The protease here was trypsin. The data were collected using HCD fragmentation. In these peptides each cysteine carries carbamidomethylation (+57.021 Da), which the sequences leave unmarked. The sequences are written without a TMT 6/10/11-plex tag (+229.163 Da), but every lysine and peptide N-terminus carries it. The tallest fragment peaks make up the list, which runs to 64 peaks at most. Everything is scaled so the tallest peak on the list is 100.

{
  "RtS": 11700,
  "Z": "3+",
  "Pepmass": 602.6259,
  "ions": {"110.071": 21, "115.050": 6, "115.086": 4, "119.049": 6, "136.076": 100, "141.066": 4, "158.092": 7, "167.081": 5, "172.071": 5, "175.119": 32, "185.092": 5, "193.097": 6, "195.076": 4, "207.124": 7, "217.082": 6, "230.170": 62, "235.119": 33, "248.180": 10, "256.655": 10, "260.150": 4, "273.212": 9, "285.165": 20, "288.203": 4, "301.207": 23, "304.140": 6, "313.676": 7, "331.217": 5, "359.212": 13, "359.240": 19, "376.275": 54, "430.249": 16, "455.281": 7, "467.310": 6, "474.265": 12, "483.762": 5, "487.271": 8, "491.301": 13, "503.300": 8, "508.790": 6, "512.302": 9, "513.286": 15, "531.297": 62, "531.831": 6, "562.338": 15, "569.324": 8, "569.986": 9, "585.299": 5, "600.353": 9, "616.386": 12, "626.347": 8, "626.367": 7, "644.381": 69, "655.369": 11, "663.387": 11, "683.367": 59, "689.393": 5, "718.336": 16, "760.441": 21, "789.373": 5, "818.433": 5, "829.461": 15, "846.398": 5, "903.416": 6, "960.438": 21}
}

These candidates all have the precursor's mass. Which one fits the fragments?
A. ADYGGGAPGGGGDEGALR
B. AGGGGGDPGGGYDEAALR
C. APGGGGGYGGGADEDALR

C. In terms of matched b and y ions, the counts are 4 for A, 4 for B and 15 for C.

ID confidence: confident
Fragment annotation:
175.119  y1
288.203  y2
359.240  y3
474.265  y4
718.336  y6
789.373  y7
846.398  y8
903.416  y9
960.438  y10
301.207  b1
455.281  b3
512.302  b4
569.324  b5
626.347  b6
683.367  b7
158.092  y1-NH3
585.299  y5-H2O
273.212  a1
655.369  a7
172.071  internal-GGG
136.076  imm(Y)
230.170  whole tag